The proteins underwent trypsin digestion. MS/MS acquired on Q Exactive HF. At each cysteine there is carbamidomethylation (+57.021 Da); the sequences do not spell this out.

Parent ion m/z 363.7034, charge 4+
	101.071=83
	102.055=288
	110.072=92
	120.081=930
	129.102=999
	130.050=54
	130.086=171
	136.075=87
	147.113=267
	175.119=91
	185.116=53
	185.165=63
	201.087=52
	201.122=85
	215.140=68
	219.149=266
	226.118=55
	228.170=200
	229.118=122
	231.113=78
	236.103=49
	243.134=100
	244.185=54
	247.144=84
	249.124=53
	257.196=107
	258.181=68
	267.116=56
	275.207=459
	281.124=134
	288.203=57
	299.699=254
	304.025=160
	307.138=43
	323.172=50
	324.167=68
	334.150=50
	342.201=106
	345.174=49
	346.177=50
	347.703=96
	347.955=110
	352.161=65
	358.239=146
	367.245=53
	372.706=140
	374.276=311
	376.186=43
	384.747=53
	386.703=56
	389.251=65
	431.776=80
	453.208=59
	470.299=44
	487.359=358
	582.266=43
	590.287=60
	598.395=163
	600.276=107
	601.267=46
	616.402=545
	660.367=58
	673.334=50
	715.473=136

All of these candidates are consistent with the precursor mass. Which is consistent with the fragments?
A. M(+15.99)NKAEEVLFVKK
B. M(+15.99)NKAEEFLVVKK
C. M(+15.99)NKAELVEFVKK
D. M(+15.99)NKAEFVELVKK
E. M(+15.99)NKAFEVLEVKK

D, sequence M(+15.99)NKAEFVELVKK. Count of matched b and y ions: 6 for A, 6 for B, 5 for C, 10 for D and 7 for E.

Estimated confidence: 99%
Ions assigned: y1 147.11 | y2 275.21 | y3 374.28 | y4 487.36 | y4++ 244.19 | y5 616.40 | y6 715.47 | y6++ 358.24 | y7++ 431.78 | b4++ 231.11 | y1-H2O 129.10 | y1-NH3 130.09 | y2-H2O 257.20 | y2-NH3 258.18 | y5-H2O 598.40 | y5-H2O++ 299.70 | b6-CH4SO 673.33 | parent-CH4SO++++ 347.70 | int. AE 201.09 | int. VE-CO 201.12 | int. EL-CO 215.14 | int. FV-CO 219.15 | int. VK 228.17 | int. VE 229.12 | int. EL 243.13 | int. FV 247.14 | int. VEL 342.20 | int. EFV 376.19 | int. ELVK 470.30 | imm. E 102.06 | imm. F 120.08 | parent-CH4SO++++ isotope 347.96